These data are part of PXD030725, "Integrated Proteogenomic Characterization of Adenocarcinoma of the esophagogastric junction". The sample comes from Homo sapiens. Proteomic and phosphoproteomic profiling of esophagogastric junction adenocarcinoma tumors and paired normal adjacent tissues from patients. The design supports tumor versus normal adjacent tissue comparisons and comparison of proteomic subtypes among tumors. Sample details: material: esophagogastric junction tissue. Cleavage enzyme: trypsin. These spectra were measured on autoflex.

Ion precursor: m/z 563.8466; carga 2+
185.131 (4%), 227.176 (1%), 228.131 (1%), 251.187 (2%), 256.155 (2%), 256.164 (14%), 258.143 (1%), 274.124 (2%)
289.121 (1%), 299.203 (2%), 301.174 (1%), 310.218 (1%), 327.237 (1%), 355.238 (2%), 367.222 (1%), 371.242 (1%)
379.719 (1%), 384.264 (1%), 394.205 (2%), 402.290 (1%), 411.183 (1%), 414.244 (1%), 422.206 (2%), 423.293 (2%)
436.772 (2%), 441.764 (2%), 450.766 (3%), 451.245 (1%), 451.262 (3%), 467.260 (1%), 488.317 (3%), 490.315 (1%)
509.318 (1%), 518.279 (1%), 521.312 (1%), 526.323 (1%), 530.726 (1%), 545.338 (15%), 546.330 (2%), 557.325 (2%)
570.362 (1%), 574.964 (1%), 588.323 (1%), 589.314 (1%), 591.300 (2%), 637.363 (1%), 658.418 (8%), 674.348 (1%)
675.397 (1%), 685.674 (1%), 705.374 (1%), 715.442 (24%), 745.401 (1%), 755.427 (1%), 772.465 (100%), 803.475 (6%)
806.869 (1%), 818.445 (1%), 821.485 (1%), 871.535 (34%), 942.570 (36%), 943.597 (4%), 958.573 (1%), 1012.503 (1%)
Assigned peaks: [(488.317, "y4"), (545.338, "y5"), (658.418, "y6"), (715.442, "y7"), (772.465, "y8"), (871.535, "y9"), (942.570, "y10"), (256.164, "b3"), (384.264, "y3-17"), (451.262, "b6-18"), (821.485, "b10-18"), (227.176, "int(II)"), (258.143, "int(LGS)")]
Potential peptides:
  ALAVGGLGSIIR, probability 0.99
PTMs: none
Matched intensity: 74%
Cleavages seen: 7 of 11
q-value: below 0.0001
Neutral mass: 1125.679 Da
Order not shown by the fragments: A1-L2, S9-R12